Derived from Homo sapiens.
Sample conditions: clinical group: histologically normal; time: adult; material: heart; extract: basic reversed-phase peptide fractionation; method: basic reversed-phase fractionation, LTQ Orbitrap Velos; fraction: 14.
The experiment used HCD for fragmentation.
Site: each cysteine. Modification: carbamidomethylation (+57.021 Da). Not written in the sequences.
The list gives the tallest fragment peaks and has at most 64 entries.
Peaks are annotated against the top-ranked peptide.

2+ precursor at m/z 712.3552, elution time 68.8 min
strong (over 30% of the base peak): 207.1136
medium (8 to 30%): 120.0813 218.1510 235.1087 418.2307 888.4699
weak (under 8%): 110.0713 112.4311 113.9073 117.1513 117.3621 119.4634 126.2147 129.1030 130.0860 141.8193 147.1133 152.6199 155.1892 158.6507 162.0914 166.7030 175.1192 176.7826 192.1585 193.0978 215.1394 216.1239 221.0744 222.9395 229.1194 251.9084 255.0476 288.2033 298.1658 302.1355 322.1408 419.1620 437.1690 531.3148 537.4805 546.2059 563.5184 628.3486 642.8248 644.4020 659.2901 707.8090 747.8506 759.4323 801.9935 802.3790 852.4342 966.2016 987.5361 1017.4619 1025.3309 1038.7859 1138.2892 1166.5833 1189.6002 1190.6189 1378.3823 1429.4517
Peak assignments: y1+ = 147.1133, y2+ = 218.1510, y4+ = 418.2307, y5+ = 531.3148, y6+ = 644.4020, y7+ = 759.4323, y8+ = 888.4699, y9+ = 987.5361, y11+ = 1189.6002, b2+ = 235.1087, b3+ = 322.1408, b4+ = 437.1690, y1-H2O+ = 129.1030, y1-NH3+ = 130.0860, b4-H2O+ = 419.1620, a2+ = 207.1136, VE internal = 229.1194, SDV internal = 302.1355, F immonium = 120.0813
Top candidate: SFSDVEDLLAEAK
Probability: 99%
Modifications: none
Molecular formula: C62H98N14O24
Theoretical neutral mass: 1422.6878 Da
Share of listed intensity explained: 65%
Bond coverage: 10 of 12
Taxon: Homo sapiens
Residues the ladder does not order: S1-F2, A10-E11